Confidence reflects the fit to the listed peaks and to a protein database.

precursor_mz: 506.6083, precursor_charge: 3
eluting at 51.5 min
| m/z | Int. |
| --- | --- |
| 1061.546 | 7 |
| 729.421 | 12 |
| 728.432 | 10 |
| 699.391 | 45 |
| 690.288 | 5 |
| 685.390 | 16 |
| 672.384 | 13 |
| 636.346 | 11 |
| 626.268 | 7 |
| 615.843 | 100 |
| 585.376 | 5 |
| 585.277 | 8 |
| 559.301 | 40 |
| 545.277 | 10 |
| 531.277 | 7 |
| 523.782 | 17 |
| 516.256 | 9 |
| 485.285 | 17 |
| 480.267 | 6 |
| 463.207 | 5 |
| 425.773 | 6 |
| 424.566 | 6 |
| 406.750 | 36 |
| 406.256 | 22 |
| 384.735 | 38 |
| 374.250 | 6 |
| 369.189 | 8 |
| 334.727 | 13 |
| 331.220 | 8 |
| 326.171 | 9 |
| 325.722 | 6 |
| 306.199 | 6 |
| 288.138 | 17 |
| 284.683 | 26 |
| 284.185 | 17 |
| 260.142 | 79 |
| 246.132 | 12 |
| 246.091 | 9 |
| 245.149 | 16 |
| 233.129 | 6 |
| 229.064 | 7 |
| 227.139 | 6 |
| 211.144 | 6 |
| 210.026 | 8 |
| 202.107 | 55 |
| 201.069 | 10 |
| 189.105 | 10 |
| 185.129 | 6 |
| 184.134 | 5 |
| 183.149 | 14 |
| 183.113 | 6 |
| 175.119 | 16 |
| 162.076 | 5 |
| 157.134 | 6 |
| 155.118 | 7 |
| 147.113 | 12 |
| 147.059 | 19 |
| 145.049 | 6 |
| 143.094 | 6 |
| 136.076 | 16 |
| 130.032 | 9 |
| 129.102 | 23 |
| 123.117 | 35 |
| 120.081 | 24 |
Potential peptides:
1) C[Propionamide]ILASGLSLEERR [good, 90%]
Error: -0.1 ppm | Intensity explained: 27% | Bond coverage: 6 of 12 | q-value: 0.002 | Protein match: Uncharacterized protein (Esi_0023_0016, D8LIT4)
Annotated peaks: 147.059 is a1, 175.119 is y1, 260.142 is a2, 288.138 is b2, 331.220 is y2, 480.267 is y8++, 523.782 is y9++, 615.843 is y11++, 672.384 is y12++

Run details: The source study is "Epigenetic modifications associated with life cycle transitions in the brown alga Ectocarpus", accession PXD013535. Sample source (organism): Ectocarpus siliculosus. Experimental condition: strain: Ec32; material: histones from isolated nuclei; extract: acid-extracted histones, SDS-PAGE gel band, protease digest. Proteins were subjected to digestion with trypsin. The spectra come from Q Exactive HF-X, and fragmentation was by HCD.